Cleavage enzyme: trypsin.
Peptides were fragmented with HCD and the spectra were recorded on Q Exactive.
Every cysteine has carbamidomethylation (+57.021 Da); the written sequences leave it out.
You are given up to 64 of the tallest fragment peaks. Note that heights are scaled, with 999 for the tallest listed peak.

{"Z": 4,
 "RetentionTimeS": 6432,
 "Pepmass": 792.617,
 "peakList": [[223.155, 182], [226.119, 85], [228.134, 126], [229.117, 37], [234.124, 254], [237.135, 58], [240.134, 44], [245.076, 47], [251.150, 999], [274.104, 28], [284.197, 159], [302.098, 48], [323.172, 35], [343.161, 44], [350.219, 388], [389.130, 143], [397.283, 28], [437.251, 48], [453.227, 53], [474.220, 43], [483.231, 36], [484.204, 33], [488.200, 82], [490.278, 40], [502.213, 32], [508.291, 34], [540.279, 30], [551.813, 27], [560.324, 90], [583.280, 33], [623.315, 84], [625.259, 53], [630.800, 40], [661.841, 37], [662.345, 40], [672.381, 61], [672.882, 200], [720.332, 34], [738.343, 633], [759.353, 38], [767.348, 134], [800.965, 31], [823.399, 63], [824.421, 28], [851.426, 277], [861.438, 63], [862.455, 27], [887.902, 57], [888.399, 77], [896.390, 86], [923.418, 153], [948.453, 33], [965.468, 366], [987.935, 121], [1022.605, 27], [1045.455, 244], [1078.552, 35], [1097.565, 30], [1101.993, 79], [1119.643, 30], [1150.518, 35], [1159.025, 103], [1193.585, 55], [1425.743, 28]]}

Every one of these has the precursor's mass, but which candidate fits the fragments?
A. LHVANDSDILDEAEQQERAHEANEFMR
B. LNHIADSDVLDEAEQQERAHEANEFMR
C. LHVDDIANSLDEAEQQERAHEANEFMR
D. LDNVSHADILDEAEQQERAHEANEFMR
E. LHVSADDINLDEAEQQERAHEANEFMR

Choose E, LHVSADDINLDEAEQQERAHEANEFMR.

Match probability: 99%
Ion assignments: a2 223.155; int(IN) 228.134; int(DI) 229.117; int(HV) 237.135; int(DE) 245.076; b2 251.150; int(SAD) 274.104; int(ADD) 302.098; int(DIN) 343.161; b3 350.219; int(SADD) 389.130; b4 437.251; y3 453.227; b9^2 483.231; b5-H2O 490.278; b5 508.291; b6 623.315; y10^2 630.800; b7-H2O 720.332; b7 738.343; y12^2 759.353; y6 767.348; b8 851.426; y14^2 887.902; y14^2 13C 888.399; y7 896.390; y15^2 923.418; b9-NH3 948.453; b9 965.468; y16^2 987.935; y17^2 1045.455; b10 1078.552; y18^2 1101.993; y19-NH3^2 1150.518; y19^2 1159.025; b11 1193.585